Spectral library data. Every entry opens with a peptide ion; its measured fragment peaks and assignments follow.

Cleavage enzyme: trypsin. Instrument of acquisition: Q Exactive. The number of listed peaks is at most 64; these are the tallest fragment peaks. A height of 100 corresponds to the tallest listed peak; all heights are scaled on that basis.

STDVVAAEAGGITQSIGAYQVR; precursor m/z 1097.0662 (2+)
175.119 45 y1
215.404 24
304.114 30 b3
403.182 35 b4
565.308 11 y4
693.367 48 y6
806.449 10 y7
893.480 32 y8
1021.540 26 y9
1122.589 85 y10
1235.669 10 y11
1292.695 36 y12
1349.712 100 y13
1420.754 69 y14
1549.799 31 y15
1550.782 10
1620.823 33 y16
1621.850 11
1691.859 31 y17
Estimated confidence: 0.99